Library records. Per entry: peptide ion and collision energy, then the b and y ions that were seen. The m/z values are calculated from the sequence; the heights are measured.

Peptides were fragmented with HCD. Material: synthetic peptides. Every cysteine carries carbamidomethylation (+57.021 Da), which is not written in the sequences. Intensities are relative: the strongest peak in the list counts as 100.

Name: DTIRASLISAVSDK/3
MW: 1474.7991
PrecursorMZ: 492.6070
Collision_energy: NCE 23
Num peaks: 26
147.113 4 y1
217.082 3 b2
260.142 2 y5²⁺
262.140 2 y2
303.658 17 y6²⁺
322.672 5 b6²⁺
349.172 11 y3
360.200 15 y7²⁺
379.214 10 b7²⁺
416.742 1 y8²⁺
435.756 9 b8²⁺
448.240 24 y4
479.272 10 b9²⁺
486.267 6 b4
519.277 23 y5
573.828 3 y11²⁺
606.309 100 y6
607.841 2 b12²⁺
630.370 18 y12²⁺
644.336 11 b6
719.393 14 y7
757.420 83 b7
832.477 1 y8
870.504 16 b8
957.536 1 b9
1028.573 2 b10

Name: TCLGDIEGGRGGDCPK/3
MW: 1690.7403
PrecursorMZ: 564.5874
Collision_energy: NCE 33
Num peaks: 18
147.113 5 y1
244.166 20 y2
262.086 34 b2
375.170 2 b3
404.196 16 y3
452.209 10 y9²⁺
516.730 11 y10²⁺
573.272 34 y11²⁺
630.786 14 y12²⁺
633.266 4 y6
659.296 100 y13²⁺
715.838 88 y14²⁺
795.854 7 y15²⁺
846.389 1 y8
903.410 11 y9
1032.453 10 y10
1145.537 2 y11
1317.585 2 y13

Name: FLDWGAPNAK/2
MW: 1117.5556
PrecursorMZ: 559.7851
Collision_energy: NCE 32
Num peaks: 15
147.113 3 y1
218.150 5 y2
261.160 32 b2
332.193 3 y3
372.195 3 y7²⁺
376.187 36 b3
429.246 87 y4
500.283 15 y5
557.304 73 y6
562.266 2 b4
619.287 1 b5
690.325 1 b6
743.383 51 y7
858.410 100 y8
971.495 10 y9

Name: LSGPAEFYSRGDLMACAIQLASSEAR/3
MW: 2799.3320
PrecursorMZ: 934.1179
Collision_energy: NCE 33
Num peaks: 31
175.119 42 y1
201.123 14 b2
246.156 23 y2
258.145 8 b3
462.231 17 y4
549.263 45 y5
555.277 8 b6
583.285 6 b11²⁺
620.300 86 y6
640.799 10 b12²⁺
733.384 81 y7
861.442 100 y8
865.409 6 b8
968.472 14 y18²⁺
974.527 55 y9
1045.564 28 y10
1050.004 15 y19²⁺
1108.542 8 b10
1123.538 25 y20²⁺
1188.060 12 y21²⁺
1205.594 30 y11
1223.578 10 y22²⁺
1276.631 19 y12
1280.591 22 b12
1300.615 17 y24²⁺
1344.131 6 y25²⁺
1393.675 9 b13
1407.672 7 y13
1520.756 7 y14
1595.752 6 b15
1826.820 7 b17

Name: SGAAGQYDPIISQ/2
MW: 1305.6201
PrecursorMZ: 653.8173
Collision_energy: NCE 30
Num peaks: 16
145.061 1 b2
147.076 56 y1
216.098 17 b3
234.108 100 y2
287.135 5 b4
344.156 2 b5
347.193 10 y3
472.215 9 b6
557.329 7 y5
635.278 8 b7
672.356 2 y6
750.305 20 b8
847.358 4 b9
960.442 23 b10
1073.526 9 b11
1160.558 3 b12

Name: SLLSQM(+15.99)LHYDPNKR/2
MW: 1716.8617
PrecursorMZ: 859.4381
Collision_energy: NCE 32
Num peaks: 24
175.119 18 y1
201.123 17 b2
303.214 3 y2
314.207 6 b3
401.239 3 b4
465.233 3 y7²⁺
514.310 100 y4
529.298 1 b5
595.293 2 y9²⁺
629.337 9 y5
659.322 3 y10²⁺
676.333 4 b6
702.838 6 y11²⁺
759.380 5 y12²⁺
789.417 2 b7
792.400 19 y6
926.476 4 b8
929.459 22 y7
1042.543 10 y8
1089.540 2 b9
1189.578 3 y9
1204.567 8 b10
1317.637 1 y10
1404.669 2 y11

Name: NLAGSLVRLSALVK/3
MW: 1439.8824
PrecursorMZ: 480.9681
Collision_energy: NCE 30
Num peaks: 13
147.113 15 y1
228.134 13 b2
246.181 8 y2
299.171 4 b3
359.265 1 y3
393.763 1 y7²⁺
430.302 1 y4
443.298 4 y8²⁺
499.840 4 y9²⁺
543.356 5 y10²⁺
571.866 35 y11²⁺
607.385 100 y12²⁺
663.927 6 y13²⁺

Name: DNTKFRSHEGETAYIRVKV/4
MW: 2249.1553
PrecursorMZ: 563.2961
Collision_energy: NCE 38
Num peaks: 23
118.086 100 y1
173.128 26 y3²⁺
230.077 79 b2
230.114 8 b4²⁺
246.181 35 y2
331.125 12 b3
389.253 15 y6²⁺
493.744 24 b8²⁺
501.351 45 y4
558.265 28 b9²⁺
586.776 28 b10²⁺
614.435 88 y5
640.687 21 y16³⁺
651.297 65 b11²⁺
674.369 25 y17³⁺
701.821 21 b12²⁺
711.699 16 b18³⁺
712.383 30 y18³⁺
737.339 21 b13²⁺
777.498 93 y6
848.535 50 y7
949.583 32 y8
1135.647 13 y10

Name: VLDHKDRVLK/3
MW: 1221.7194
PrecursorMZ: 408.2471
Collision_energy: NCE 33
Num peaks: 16
147.113 36 y1
213.160 4 b2
258.187 2 y4²⁺
260.197 6 y2
379.748 4 y6²⁺
432.738 18 b7²⁺
448.277 100 y7²⁺
482.272 2 b8²⁺
505.791 43 y8²⁺
515.366 16 y4
562.333 40 y9²⁺
630.393 51 y5
758.488 62 y6
864.469 8 b7
895.547 6 y7
1010.574 3 y8

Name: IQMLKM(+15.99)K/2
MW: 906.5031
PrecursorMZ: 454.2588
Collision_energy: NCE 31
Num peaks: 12
147.113 9 y1
242.150 56 b2
294.148 25 y2
333.688 2 y5²⁺
373.190 10 b3
397.717 22 y6²⁺
422.243 25 y3
486.274 2 b4
535.327 19 y4
666.368 100 y5
761.405 1 b6
794.426 20 y6

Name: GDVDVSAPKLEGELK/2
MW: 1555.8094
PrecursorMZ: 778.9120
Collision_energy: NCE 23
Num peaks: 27
147.113 17 y1
173.056 2 b2
260.197 48 y2
272.124 10 b3
387.151 49 b4
446.261 16 y4
486.219 45 b5
536.306 19 y10²⁺
573.251 15 b6
575.304 5 y5
585.840 47 y11²⁺
643.354 36 y12²⁺
644.289 20 b7
649.317 2 b13²⁺
688.388 6 y6
692.888 79 y13²⁺
705.859 3 b14²⁺
750.401 6 y14²⁺
913.535 100 y8
982.520 2 b10
984.572 36 y9
1071.604 98 y10
1111.563 14 b11
1170.673 14 y11
1285.700 11 y12
1297.627 27 b13
1410.711 11 b14

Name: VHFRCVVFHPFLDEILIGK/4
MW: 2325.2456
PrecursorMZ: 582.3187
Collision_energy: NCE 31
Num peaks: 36
147.113 22 y1
204.134 100 y2
237.135 53 b2
317.218 51 y3
350.671 2 b5²⁺
384.203 9 b3
394.871 7 b9³⁺
400.205 22 b6²⁺
430.302 33 y4
449.739 27 b7²⁺
476.245 7 b11³⁺
523.274 20 b8²⁺
540.304 3 b4
543.386 11 y5
552.282 14 b13³⁺
572.834 80 y10²⁺
591.803 47 b9²⁺
595.296 8 b14³⁺
640.329 2 b10²⁺
641.364 6 y11²⁺
672.429 14 y6
697.380 52 y17³⁺
713.864 13 b11²⁺
743.066 24 y18³⁺
770.406 10 b12²⁺
787.456 36 y7
799.403 11 b6
827.919 34 b13²⁺
892.440 94 b14²⁺
898.472 18 b7
900.540 55 y8
948.983 32 b15²⁺
1005.525 8 b16²⁺
1045.540 58 b8
1144.661 17 y10
1182.599 15 b9

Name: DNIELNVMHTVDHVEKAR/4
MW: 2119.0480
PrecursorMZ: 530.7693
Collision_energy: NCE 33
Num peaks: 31
175.119 9 y1
230.077 100 b2
246.156 3 y2
301.685 7 y5²⁺
343.161 9 b3
370.214 30 y6²⁺
374.251 9 y3
397.879 7 y10³⁺
427.728 6 y7²⁺
441.559 6 y11³⁺
472.204 2 b4
474.582 13 y12³⁺
477.262 5 y8²⁺
503.294 34 y4
512.596 36 y13³⁺
527.786 24 y9²⁺
550.291 87 y14³⁺
593.305 35 y15³⁺
596.315 62 y10²⁺
602.362 16 y5
631.000 20 y16³⁺
661.835 60 y11²⁺
711.370 32 y12²⁺
739.421 15 y6
768.391 48 y13²⁺
824.933 29 y14²⁺
854.448 7 y7
889.454 13 y15²⁺
953.516 6 y8
1054.564 8 y9
1191.623 2 y10